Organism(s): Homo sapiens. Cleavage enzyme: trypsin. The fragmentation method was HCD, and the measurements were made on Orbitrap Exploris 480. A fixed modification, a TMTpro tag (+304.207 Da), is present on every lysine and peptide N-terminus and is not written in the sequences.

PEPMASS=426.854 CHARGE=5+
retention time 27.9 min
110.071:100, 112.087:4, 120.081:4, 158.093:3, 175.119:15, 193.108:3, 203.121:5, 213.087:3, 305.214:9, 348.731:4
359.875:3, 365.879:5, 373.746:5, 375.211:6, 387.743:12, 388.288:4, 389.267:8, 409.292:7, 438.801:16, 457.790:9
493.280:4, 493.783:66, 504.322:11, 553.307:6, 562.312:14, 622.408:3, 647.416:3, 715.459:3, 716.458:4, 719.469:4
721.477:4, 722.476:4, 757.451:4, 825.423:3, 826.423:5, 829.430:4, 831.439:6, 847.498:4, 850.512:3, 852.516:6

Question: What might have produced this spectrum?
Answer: LRAEPDHMVLGKR (99%)

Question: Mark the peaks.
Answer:
Imm-H 110.071
b6 2+ 493.783
y5 2+ 438.801
y1 175.119
b7 2+ 562.312
b4 2+ 387.743
y6 2+ 504.322
cleaved tag 305.214
y4 2+ 389.267
b7-H2O 2+ 553.307
b7 3+ 375.211
b4-NH3 757.451
Imm-R-NH3 112.087
y3-NH3 647.416
internal PD 213.087
y1-NH3 158.093

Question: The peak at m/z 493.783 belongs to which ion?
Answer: The signal at m/z 493.783 is annotated b6 2+: the first 6 residues (LRAEPD), charge 2+.

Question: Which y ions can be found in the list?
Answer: y1, y4, y5 and y6.

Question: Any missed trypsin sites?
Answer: 2 altogether: after R2 and K12.